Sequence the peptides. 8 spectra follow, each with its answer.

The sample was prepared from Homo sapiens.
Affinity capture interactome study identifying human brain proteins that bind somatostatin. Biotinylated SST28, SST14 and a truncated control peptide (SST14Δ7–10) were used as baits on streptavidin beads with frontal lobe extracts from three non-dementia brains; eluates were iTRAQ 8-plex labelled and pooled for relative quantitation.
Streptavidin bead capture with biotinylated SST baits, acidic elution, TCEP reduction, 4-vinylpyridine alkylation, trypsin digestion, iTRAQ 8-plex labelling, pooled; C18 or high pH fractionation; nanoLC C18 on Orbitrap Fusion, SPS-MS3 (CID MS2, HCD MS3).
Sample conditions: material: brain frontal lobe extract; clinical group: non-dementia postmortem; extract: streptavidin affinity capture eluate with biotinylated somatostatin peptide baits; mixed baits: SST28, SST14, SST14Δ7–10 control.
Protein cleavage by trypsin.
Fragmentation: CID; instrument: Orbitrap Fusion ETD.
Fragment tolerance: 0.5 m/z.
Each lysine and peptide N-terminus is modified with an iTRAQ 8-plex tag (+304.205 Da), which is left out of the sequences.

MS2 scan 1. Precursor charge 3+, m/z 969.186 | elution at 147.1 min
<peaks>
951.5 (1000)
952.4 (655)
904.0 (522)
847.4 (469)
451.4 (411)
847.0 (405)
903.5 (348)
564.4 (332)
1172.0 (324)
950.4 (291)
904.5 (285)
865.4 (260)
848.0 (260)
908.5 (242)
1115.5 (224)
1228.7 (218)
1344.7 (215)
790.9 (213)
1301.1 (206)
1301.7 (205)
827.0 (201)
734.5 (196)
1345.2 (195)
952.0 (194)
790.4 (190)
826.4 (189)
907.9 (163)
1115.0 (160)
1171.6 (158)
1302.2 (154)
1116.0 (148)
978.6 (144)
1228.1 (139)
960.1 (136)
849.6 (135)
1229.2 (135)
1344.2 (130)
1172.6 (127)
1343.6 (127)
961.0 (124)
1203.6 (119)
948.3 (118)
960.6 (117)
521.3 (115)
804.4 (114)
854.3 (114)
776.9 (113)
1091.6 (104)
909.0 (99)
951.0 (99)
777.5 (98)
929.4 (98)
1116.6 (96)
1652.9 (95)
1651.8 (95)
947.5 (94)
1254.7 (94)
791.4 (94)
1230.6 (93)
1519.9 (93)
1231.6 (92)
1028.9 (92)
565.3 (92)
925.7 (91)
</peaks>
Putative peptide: IINDDQSLYADVYLEDGLIK (prob. 0.90)
Molecular formula: C117[13C]14H209N29[15N]2O42
Calculated monoisotopic mass: 2904.5582 Da
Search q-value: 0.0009
Species: Homo sapiens
Peaks accounted for: 847.4 (a5), 451.4 (y1), 564.4 (y2), 1172.0 (b18^2+), 1115.5 (b17^2+), 734.5 (y4), 952.0 (y14^2+), 826.4 (b12^2+), 907.9 (b13^2+), 978.6 (y6), 1228.1 (b19^2+), 849.6 (y5), 1203.6 (b8), 960.6 (y6-H2O), 776.9 (b11^2+), 1091.6 (y7), 1652.9 (b12 isotope), 1651.8 (b12), 1254.7 (y8), 1028.9 (b15^2+), 565.3 (y2 isotope)

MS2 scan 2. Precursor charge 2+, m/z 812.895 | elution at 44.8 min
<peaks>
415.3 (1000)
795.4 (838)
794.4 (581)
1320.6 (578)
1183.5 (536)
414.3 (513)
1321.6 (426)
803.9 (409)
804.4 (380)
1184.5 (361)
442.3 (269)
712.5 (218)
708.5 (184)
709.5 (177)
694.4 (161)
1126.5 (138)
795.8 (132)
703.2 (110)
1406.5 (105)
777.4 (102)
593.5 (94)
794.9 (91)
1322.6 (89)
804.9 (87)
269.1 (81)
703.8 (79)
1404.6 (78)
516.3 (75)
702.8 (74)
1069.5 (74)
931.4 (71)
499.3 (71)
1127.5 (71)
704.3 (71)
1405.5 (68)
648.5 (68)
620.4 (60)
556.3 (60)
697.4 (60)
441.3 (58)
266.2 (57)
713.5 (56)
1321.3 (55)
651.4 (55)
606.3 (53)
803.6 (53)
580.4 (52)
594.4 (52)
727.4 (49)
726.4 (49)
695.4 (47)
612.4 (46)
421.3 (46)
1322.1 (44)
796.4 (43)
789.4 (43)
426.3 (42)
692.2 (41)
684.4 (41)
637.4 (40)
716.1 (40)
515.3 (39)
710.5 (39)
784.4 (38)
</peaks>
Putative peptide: HGGGGGGFGGGGFGSR (prob. 0.99)
Molecular formula: C62[13C]7H101N24[15N]O21
Calculated monoisotopic mass: 1623.7809 Da
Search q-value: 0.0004
Species: Homo sapiens
Peaks accounted for: 1183.5 (y15), 414.3 (a1), 803.9 (p-H2O^2+), 1184.5 (y15 isotope), 442.3 (b1), 694.4 (y8), 1126.5 (y14), 1069.5 (y13), 931.4 (b8), 499.3 (b2), 1127.5 (y14 isotope), 620.4 (y7-NH3), 556.3 (b3), 580.4 (y6), 727.4 (b6), 695.4 (y8 isotope), 421.3 (y9^2+), 637.4 (y7), 784.4 (b7)

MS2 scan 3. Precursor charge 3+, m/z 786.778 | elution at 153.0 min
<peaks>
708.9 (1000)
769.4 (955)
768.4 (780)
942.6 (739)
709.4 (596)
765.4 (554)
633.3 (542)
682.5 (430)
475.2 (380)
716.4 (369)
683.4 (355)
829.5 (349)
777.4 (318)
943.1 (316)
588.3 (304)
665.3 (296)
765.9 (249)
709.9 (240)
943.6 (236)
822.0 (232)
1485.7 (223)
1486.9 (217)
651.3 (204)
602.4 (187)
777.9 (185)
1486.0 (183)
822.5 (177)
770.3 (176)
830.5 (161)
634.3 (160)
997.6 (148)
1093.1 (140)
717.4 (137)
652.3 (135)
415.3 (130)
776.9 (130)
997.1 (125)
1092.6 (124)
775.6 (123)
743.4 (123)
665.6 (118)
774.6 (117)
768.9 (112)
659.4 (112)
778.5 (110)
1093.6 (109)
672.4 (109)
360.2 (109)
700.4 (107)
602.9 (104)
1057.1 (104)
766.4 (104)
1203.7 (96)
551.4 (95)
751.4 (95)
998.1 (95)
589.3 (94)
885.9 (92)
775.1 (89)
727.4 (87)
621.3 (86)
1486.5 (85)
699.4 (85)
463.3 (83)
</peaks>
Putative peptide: ILTATVDNANVLLQIDNAR (prob. 0.90)
Molecular formula: C95[13C]7H176N29[15N]O33
Calculated monoisotopic mass: 2357.3221 Da
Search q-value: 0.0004
Species: Homo sapiens
Peaks accounted for: 708.9 (b11^2+), 942.6 (y8), 765.4 (b12^2+), 475.2 (y4), 716.4 (y6), 829.5 (y7), 588.3 (y5), 822.0 (b13^2+), 602.4 (b9^2+), 777.9 (y14^2+), 830.5 (y7 isotope), 717.4 (y6 isotope), 415.3 (y7^2+), 1092.6 (b18^2+), 768.9 (y14-H2O^2+), 659.4 (b10^2+), 360.2 (y3), 1057.1 (b17^2+), 1203.7 (b9), 589.3 (y5 isotope), 885.9 (b14^2+), 699.4 (y6-NH3)

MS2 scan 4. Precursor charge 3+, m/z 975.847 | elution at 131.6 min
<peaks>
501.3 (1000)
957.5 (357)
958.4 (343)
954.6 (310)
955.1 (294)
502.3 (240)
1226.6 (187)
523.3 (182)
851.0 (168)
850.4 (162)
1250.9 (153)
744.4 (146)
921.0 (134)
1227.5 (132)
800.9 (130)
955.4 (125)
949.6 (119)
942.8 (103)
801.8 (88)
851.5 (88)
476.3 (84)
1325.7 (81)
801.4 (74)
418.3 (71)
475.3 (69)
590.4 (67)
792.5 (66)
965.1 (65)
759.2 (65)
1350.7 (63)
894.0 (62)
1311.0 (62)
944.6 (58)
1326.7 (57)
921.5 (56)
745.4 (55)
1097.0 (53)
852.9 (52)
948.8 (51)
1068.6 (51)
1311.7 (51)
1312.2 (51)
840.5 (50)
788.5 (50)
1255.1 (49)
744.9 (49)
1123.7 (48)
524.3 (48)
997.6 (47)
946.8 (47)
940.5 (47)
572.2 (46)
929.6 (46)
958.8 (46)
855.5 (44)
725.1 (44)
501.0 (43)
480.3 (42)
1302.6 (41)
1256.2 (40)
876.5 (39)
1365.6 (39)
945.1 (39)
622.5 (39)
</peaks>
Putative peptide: LATPTYGDLNHLVSATM(+15.99)SGVTTSLR (prob. 0.98)
Molecular formula: C119[13C]7H209N34[15N]O42S
Calculated monoisotopic mass: 2924.5220 Da
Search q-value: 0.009
Species: Homo sapiens
Peaks accounted for: 1226.6 (y12), 851.0 (b13^2+), 744.4 (b11^2+), 921.0 (b15-NH3^2+ or b15-H2O^2+), 1227.5 (y12 isotope), 800.9 (b12^2+), 949.6 (y9-H2O), 476.3 (y4), 1325.7 (y13), 418.3 (b1), 590.4 (b3), 1350.7 (b10), 894.0 (b14^2+), 1326.7 (y13 isotope), 1068.6 (y10), 1123.7 (b8), 929.6 (b15^2+)

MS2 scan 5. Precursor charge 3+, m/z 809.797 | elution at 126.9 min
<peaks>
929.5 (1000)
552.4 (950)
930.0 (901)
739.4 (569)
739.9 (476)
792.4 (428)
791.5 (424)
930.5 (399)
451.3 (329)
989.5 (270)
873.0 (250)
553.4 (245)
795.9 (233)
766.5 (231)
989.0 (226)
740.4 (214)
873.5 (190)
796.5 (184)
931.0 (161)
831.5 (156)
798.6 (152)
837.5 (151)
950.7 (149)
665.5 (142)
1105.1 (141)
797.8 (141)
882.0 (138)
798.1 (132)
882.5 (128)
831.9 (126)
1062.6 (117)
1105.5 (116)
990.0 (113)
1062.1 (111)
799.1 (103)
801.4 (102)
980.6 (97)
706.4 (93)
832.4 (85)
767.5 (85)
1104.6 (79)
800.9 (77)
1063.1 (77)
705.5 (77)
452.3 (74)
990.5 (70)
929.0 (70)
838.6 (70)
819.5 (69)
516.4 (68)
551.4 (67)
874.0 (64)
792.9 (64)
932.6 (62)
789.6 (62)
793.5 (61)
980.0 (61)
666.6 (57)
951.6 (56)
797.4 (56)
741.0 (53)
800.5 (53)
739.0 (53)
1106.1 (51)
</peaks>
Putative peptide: ISVM(+15.99)GGEQAANVLATITK (prob. 0.90)
Molecular formula: C91[13C]14H183N27[15N]2O33S
Calculated monoisotopic mass: 2426.3664 Da
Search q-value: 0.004
Species: Homo sapiens
Peaks accounted for: 929.5 (b16-H2O^2+), 552.4 (y2), 739.4 (b12^2+), 451.3 (y1), 873.0 (b15-H2O^2+), 553.4 (y2 isotope), 795.9 (b13^2+), 766.5 (y4), 989.0 (b17^2+), 831.5 (b14^2+), 837.5 (y5 or a6), 950.7 (y6), 665.5 (y3), 882.0 (b15^2+), 1105.5 (b8-NH3), 767.5 (y4 isotope), 1104.6 (b8-H2O), 452.3 (y1 isotope), 819.5 (y5-H2O), 932.6 (y6-H2O), 980.0 (b17-H2O^2+), 666.6 (y3 isotope), 951.6 (y6 isotope)

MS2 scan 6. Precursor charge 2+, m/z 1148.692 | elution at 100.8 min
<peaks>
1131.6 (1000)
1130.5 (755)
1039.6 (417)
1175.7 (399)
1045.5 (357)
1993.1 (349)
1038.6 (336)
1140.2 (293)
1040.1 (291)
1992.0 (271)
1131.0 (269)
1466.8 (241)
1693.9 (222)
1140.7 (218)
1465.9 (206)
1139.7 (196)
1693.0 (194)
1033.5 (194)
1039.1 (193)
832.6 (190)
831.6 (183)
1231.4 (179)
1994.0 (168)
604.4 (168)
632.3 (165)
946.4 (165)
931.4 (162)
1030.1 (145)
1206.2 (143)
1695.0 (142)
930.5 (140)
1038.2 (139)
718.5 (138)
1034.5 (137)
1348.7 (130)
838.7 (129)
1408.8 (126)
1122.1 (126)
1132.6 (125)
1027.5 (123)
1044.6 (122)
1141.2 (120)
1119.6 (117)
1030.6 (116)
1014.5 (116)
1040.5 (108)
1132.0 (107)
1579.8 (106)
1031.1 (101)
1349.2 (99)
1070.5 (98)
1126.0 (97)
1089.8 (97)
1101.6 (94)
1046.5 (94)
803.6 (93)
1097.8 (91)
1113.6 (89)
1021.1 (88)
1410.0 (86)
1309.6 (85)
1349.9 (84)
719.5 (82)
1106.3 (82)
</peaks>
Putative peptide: SLVNLGGSKSISISVAR (prob. 0.90)
Molecular formula: C86[13C]14H178N28[15N]2O30
Calculated monoisotopic mass: 2295.3736 Da
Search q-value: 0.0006
Species: Homo sapiens
Peaks accounted for: 1693.9 (y14 isotope), 1465.9 (y12), 1139.7 (p-H2O^2+), 1693.0 (y14), 832.6 (y8), 831.6 (b5), 604.4 (b3), 632.3 (y6), 718.5 (b4), 1408.8 (y11), 803.6 (a5), 1410.0 (y11 isotope), 719.5 (b4 isotope)

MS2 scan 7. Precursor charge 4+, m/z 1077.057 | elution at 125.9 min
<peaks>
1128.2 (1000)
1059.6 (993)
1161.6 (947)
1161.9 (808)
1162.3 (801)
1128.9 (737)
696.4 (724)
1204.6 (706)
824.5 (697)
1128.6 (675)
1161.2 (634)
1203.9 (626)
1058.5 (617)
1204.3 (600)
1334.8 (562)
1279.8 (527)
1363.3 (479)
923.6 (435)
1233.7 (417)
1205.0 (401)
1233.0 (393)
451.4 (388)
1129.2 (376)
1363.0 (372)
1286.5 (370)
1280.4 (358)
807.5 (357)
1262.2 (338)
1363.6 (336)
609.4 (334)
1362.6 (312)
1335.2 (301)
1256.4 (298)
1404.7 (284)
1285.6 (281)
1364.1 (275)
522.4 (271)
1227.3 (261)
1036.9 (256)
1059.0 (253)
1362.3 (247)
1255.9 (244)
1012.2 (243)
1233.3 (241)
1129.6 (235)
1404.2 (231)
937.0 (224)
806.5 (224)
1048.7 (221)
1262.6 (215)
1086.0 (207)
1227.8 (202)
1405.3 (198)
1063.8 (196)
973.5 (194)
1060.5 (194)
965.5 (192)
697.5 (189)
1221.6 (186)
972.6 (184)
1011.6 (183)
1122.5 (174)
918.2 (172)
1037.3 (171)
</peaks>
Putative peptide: KDIENQYETQITQIEHEVSSSGQEVQSSAK (prob. 0.90)
Molecular formula: C162[13C]21H298N49[15N]3O66
Calculated monoisotopic mass: 4304.2176 Da
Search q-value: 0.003
Species: Homo sapiens
Peaks accounted for: 1161.6 (b25^3+), 696.4 (y4), 824.5 (y5), 1128.6 (b24^3+), 1204.3 (b26^3+), 923.6 (y6), 451.4 (y1), 1262.2 (b28^3+), 609.4 (y3), 1404.7 (b18^2+), 522.4 (y2), 1233.3 (b27^3+), 806.5 (y5-H2O), 965.5 (b3 or b19^3+), 697.5 (y4 isotope), 1221.6 (b15^2+)

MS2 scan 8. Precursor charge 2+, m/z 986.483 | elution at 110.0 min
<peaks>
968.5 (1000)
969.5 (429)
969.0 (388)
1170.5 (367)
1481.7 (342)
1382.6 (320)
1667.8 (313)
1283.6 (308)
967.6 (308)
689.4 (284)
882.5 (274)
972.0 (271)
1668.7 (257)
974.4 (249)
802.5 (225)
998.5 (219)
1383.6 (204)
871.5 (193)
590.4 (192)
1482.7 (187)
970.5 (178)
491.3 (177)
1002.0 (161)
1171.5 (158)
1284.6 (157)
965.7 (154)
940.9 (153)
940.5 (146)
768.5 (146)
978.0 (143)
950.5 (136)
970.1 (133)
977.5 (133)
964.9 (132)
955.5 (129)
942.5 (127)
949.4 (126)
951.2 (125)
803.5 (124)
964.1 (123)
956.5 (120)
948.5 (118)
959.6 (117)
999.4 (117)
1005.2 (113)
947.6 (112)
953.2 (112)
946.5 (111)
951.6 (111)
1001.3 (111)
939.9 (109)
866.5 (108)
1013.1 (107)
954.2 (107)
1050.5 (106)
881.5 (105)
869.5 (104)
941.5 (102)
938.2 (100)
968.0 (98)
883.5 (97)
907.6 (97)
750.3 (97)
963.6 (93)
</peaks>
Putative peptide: WVVIGDENYGEGSSR (prob. 0.85)
Molecular formula: C79[13C]7H130N23[15N]O29
Calculated monoisotopic mass: 1970.9641 Da
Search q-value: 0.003
Species: Homo sapiens
Peaks accounted for: 1170.5 (y11), 1481.7 (y14), 1382.6 (y13), 1283.6 (y12), 689.4 (b3), 802.5 (b4), 998.5 (y9), 1383.6 (y13 isotope), 590.4 (b2), 1482.7 (y14 isotope), 491.3 (b1), 1171.5 (y11 isotope), 1284.6 (y12 isotope), 977.5 (p-H2O^2+), 803.5 (b4 isotope), 999.4 (y9 isotope), 869.5 (y8)